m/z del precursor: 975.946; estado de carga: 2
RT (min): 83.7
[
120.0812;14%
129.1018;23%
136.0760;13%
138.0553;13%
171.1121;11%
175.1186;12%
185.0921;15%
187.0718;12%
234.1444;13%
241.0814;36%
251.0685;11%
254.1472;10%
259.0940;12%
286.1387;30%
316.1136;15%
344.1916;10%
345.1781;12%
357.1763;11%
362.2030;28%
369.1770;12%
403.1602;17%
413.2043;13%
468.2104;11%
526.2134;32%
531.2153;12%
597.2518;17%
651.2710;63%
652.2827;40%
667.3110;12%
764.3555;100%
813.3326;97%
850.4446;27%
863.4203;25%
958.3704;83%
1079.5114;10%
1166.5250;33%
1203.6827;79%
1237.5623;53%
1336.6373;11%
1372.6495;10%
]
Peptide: EEGLDAVASTDVPSW(+31.99)QSK
Assignment confidence: 0.85
Mods: dioxidation on W15
Matched intensity: 50%
Backbone bonds with an ion: 11 of 17
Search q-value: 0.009
Organism: Chlorella vulgaris
Observed mass: 1949.877 Da
Stretches of unproven order: L4-A6, T10-D11, S14-W15, S17-K18
Ions assigned:
129.1018	y1-H2O
234.1444	y2
241.0814	b2-H2O
259.0940	b2
286.1387	internal-GLD
316.1136	b3
344.1916	y3-H2O
345.1781	y3-NH3
357.1763	internal-GLDA
362.2030	y3
403.1602	internal-PSW(+31.99)
413.2043	internal-TDVP
526.2134	b5-H2O
531.2153	internal-PSW(+31.99)Q
597.2518	b6-H2O
667.3110	y5
764.3555	y6
863.4203	y7
1079.5114	y9
1166.5250	y10
1237.5623	y11
1336.6373	y12

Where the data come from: The sample was sourced from Chlorella vulgaris. Recorded for this sample: material: whole cells; treatment: spark discharge; extract: pellet; time: directly processed. Proteolysis: trypsin. The mass spectrometer used was Q Exactive, with HCD as the fragmentation method.